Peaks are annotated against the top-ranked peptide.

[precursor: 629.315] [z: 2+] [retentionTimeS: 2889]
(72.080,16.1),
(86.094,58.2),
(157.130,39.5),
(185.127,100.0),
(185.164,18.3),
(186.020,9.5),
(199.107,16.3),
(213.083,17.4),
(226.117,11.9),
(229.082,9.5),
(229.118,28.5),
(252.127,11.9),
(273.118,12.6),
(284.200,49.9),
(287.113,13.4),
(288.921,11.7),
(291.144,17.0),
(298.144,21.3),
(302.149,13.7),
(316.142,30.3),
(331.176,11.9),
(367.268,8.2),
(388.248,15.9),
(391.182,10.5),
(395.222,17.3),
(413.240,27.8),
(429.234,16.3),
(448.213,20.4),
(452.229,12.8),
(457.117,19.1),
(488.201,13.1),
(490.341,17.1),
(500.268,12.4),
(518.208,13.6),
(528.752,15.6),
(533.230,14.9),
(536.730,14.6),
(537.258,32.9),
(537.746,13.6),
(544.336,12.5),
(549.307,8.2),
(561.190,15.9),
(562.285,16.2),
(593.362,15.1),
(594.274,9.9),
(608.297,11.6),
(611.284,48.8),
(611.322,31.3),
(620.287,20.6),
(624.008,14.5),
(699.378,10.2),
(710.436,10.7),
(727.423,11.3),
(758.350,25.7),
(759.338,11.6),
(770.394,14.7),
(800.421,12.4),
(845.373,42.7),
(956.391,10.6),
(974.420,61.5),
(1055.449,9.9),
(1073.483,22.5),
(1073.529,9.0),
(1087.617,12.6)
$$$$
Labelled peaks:
185.127  b(2)
974.420  y(8)
86.094  imm(L/I)
284.200  b(3)
611.284  y(5)
845.373  y(7)
537.258  y(9)^2
229.118  VE internal
413.240  b(4)
758.350  y(6)
1073.483  y(9)
448.213  y(4)
395.222  b(4)-18
429.234  LVES internal
72.080  imm(V)
273.118  y(2)-17
500.268  b(5)
Proposed sequence: ALVESFYGTDR (confidence 0.90)
Monoisotopic mass: 1256.6037 Da; Matched intensity: 46%; Neutral mass: 1256.615 Da; Residues the ladder does not order: A1-L2, G8-R11

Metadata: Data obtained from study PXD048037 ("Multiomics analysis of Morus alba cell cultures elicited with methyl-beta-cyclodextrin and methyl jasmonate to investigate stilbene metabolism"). The sample was taken from Morus alba. Experimental condition: material: suspension culture cells; extract: total protein, phenol extraction, tryptic digest; time: 72 h. The sample was digested using trypsin. Data were collected with CID fragmentation on 6550 iFunnel Q-TOF LC/MS.